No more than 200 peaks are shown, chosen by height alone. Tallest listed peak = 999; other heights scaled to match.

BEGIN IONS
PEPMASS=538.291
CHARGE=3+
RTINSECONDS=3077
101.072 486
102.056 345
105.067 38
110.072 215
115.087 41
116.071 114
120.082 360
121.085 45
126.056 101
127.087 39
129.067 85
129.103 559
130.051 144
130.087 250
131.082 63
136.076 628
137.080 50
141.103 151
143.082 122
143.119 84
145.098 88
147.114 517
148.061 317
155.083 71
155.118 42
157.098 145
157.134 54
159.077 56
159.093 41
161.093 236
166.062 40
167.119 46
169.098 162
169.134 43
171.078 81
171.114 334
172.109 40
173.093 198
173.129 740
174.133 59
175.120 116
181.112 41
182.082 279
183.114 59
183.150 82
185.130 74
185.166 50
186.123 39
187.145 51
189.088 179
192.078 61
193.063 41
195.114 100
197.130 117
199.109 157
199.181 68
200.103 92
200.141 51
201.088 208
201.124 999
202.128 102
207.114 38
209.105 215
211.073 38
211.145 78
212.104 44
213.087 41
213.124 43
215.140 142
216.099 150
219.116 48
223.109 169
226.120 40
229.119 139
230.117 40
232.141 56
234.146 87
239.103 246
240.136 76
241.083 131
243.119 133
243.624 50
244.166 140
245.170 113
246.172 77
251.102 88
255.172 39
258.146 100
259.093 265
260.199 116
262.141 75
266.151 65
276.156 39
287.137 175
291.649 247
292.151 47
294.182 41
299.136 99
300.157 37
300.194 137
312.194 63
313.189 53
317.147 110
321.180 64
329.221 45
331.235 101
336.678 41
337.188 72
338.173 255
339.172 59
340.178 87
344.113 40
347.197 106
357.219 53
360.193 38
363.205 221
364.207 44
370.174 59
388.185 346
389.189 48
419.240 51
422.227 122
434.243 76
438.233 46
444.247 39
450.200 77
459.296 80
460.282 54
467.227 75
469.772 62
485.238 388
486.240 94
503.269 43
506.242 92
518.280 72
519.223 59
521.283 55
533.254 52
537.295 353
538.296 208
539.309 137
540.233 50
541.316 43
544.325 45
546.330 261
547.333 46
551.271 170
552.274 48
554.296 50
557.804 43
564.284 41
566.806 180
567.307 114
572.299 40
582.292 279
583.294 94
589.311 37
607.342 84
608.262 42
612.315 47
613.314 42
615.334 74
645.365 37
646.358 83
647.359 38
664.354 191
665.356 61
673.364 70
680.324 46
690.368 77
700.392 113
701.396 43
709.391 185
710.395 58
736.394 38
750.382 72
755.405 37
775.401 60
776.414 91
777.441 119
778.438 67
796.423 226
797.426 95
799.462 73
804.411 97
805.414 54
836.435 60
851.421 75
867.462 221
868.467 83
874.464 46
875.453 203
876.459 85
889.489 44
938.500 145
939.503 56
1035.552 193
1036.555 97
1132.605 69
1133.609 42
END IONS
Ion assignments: y1 at 147.11; y2 at 234.15; y3 at 321.18; y3^2+ at 161.09; y4 at 422.23; y5 at 551.27; y6 at 664.35; y7 at 777.44; b2 at 209.11; b4 at 419.24; b8 at 836.44; b13^2+ at 690.37; y1-18 at 129.10; y1-17 at 130.09; y5-18 at 533.25; y8-18^2+ at 444.25; b6-18 at 589.31; a2 at 181.11; p^3+ at 538.30; Q immonium at 101.07; E immonium at 102.06; H immonium at 110.07; y5 13C at 552.27; y6 13C at 665.36; y7 13C at 778.44
What it could be:
#1 AHPLTSTQLIETSSK (confidence 90%)
Monoisotopic mass: 1611.8468 Da | Share of listed intensity explained: 18% | Backbone bonds with an ion: 9 of 14 | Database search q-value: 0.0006 | Order not fixed by the main ion series: A1-H2, P3-L4, T5-Q8

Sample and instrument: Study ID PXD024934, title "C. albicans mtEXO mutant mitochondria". The sample analysed here came from Candida albicans. Experimental condition: material: isolated mitochondria; extract: FASP trypsin digest. The protease here was trypsin. MS instrument: LTQ Orbitrap Elite | fragmentation: HCD.